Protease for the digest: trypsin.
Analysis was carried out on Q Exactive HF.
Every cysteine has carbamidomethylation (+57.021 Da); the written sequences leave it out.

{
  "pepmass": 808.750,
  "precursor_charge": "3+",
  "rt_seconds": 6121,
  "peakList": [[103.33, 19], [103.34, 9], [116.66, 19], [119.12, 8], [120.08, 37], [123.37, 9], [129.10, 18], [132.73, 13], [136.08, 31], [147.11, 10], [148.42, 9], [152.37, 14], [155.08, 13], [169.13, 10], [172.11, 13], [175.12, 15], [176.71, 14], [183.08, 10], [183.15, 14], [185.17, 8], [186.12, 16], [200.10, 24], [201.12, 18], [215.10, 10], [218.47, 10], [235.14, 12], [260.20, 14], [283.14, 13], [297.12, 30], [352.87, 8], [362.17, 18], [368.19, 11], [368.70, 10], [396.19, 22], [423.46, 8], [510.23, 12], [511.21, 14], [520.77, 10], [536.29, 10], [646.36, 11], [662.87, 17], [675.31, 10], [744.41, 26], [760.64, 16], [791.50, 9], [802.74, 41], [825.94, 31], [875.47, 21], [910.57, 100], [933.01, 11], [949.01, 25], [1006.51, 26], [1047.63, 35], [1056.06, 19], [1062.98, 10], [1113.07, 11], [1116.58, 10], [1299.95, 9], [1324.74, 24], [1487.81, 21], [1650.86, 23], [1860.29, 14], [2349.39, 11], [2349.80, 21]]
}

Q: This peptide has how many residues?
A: Peptide length = 21 residues.

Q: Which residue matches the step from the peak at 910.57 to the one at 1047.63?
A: The gap equals 137.06 and corresponds to histidine (H), which has a residue mass of 137.06.

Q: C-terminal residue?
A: R (arginine).

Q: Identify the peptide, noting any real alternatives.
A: QANVDFVYYGGYHPELGLILR
Probability: 0.99

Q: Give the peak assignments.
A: 120.08 is imm(F), 136.08 is imm(Y), 172.11 is a2, 175.12 is y1, 183.08 is b2-NH3, 200.10 is b2, 215.10 is int. VD, 297.12 is b3-NH3, 362.17 is int. VDF, 396.19 is b4-NH3, 510.23 is b5-H2O, 511.21 is b5-NH3, 662.87 is y12^2+, 675.31 is b6, 744.41 is y13^2+, 802.74 is parent-H2O^3+, 825.94 is y14^2+, 875.47 is y15^2+, 910.57 is y8, 949.01 is y16^2+, 1006.51 is y17^2+, 1047.63 is y9, 1056.06 is y18^2+, 1113.07 is y19^2+, 1324.74 is y12, 1487.81 is y13, 1650.86 is y14